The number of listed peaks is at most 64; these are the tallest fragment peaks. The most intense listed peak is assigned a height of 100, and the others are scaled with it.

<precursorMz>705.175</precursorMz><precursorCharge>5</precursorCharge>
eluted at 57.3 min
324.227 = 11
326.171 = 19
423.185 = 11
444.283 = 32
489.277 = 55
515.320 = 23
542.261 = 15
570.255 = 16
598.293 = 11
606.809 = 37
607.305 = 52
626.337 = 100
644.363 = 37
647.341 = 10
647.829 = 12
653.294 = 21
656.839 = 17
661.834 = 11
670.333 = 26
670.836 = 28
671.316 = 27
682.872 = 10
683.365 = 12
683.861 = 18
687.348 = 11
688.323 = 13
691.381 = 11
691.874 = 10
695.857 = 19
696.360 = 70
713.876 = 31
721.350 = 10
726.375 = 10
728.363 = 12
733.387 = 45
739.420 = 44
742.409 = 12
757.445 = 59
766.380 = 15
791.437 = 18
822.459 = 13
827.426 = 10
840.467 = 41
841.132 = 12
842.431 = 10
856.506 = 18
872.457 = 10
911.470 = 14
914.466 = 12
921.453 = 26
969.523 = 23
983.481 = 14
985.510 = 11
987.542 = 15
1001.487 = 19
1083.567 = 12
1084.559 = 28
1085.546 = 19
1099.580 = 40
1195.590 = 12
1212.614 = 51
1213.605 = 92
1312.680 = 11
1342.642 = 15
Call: VGSEKPGATSSPLLPPDHTPKPSGAEQVLEAPLSK 0.90
Modifications: none
Cleavages seen: 10 of 34
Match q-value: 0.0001
Protein: E3 ubiquitin-protein ligase ZNF598 (Znf598, Q80YR4)
Protein positions: 588-622
Organism: Mus musculus
Ions assigned: 324.23 int(PLL); 444.28 y4+; 515.32 y5+; 570.26 int(PSGAEQ); 644.36 y6+; 726.38 b8+; 733.39 y21+++; 757.45 y7+; 827.43 b9+; 841.13 y24+++; 856.51 y8+; 914.47 b10+; 983.48 b11-H2O+; 1001.49 b11+; 1099.58 y21++

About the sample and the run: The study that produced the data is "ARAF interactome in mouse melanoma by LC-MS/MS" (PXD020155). This sample is of Mus musculus origin. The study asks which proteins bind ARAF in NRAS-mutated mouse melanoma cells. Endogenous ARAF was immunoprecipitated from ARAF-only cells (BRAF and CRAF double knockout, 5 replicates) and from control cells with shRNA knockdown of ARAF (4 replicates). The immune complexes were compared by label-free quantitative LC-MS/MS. Recorded for this sample: strain: NRAS-mutated mouse melanoma cells; material: cultured melanoma cells; medium: HAM F-12 with 10% fetal bovine serum; extract: anti-ARAF immunoprecipitation, on-bead tryptic digest. The proteins underwent trypsin digestion. Instrument used: Q Exactive HF-X. Fragmentation used: HCD.